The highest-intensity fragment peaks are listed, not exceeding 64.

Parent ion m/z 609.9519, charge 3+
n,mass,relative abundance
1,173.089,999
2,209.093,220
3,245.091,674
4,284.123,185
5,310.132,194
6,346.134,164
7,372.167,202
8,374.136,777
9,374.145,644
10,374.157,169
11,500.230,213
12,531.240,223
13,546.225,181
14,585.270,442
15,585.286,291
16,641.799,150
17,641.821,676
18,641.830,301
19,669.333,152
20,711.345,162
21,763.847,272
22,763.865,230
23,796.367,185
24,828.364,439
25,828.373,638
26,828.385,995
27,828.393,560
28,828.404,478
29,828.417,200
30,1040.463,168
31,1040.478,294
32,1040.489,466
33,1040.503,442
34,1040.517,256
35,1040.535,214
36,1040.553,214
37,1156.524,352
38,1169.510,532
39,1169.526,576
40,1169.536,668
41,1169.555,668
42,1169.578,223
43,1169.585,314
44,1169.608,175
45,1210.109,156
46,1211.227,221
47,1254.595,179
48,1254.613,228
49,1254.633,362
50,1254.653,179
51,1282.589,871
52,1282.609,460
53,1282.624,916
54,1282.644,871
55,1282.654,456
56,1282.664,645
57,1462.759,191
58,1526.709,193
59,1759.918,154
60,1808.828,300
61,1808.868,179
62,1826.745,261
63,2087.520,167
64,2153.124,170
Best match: YAHQPRTADEIPM(+15.99)EPG
Conf.: probable, 90%
Chemical formula: C78H118N22O27S | Monoisotopic mass: 1826.8257 Da | Precursor mass error: +4.4 ppm | Explained intensity: 30% | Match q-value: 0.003 | Species: Homo sapiens | Measured neutral mass: 1826.834 Da | Stretches of unproven order: Y1-H3, P5-D9, P12-M13, P15-G16
Identified fragments:
173.089 y2
546.225 y5
372.167 b3
500.230 b4
1040.489 b9
1169.536 b10
585.270 b10²⁺
1282.624 b11
641.821 b11²⁺
1526.709 b13
763.865 b13²⁺
828.373 b14²⁺
284.123 y3-H2O
1254.633 a11
374.136 PM(+15.99)E internal

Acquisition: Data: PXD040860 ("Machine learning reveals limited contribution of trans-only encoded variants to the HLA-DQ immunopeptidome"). Species: Homo sapiens. Sample details: run type: fraction series; strain: IHW09093; material: HLA-homozygous B lymphoblastoid cells; medium: RPMI with 15% fetal bovine serum and sodium pyruvate; extract: HLA-DQ-bound peptides (SPVL3 antibody affinity eluate); fraction: RP-HPLC fraction 18. The analysis was done without digesting the sample with a protease. The measurements were made on TripleTOF 5600.